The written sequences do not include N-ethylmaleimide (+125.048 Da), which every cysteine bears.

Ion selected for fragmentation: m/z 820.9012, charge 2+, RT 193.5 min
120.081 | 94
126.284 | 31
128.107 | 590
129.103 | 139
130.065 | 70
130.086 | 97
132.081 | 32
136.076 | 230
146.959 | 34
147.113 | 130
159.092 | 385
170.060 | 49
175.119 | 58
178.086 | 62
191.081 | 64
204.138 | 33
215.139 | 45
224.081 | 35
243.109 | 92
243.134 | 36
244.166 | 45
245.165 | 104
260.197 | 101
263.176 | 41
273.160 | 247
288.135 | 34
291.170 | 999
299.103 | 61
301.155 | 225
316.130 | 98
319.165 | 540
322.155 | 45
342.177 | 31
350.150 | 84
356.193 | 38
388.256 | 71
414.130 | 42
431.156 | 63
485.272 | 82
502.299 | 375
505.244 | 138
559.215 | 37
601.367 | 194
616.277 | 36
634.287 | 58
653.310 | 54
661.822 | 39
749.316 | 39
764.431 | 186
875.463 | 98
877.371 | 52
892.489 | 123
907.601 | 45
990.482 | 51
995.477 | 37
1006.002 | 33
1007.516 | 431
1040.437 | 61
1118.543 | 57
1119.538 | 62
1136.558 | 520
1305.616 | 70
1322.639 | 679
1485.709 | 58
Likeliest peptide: (+42.01)-LYWEDQYVNQIK
Estimated probability: 65%
Other possibilities: none close
Observed mass: 1639.788 Da
Assigned peaks:
- 128.11: a1+
- 129.10: y1-H2O+
- 130.09: y1-NH3+
- 136.08: imm(Y)
- 147.11: y1+
- 159.09: imm(W)
- 243.11: int NQ
- 260.20: y2+
- 288.14: int WE-CO
- 291.17: a2+
- 301.16: b2-H2O+
- 316.13: int WE
- 319.17: b2+
- 322.16: int YW-CO
- 342.18: int VNQ
- 350.15: int YW
- 356.19: int NQI
- 388.26: y3+
- 431.16: int WED
- 485.27: y4-NH3+
- 502.30: y4+
- 505.24: b3+
- 559.22: int WEDQ
- 601.37: y5+
- 616.28: b4-H2O+
- 634.29: b4+
- 653.31: y10-NH3++
- 661.82: y10++
- 749.32: b5+
- 764.43: y6+
- 875.46: y7-NH3+
- 877.37: b6+
- 892.49: y7+
- 990.48: y8-NH3+
- 1007.52: y8+
- 1040.44: b7+
- 1118.54: y9-H2O+
- 1119.54: y9-NH3+
- 1136.56: y9+
- 1305.62: y10-NH3+
- 1322.64: y10+
- 1485.71: y11+

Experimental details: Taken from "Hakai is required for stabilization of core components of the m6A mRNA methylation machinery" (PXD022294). The analysed material came from Drosophila melanogaster. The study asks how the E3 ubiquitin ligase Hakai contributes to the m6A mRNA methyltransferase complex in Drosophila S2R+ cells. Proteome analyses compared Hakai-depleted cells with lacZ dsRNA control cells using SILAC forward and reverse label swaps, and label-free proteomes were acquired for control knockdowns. Recorded for this sample: strain: S2R+; material: cells; genotype: control knockdown (lacZ dsRNA). Enzyme used for proteolysis: trypsin. Instrument: Q Exactive Plus, HCD.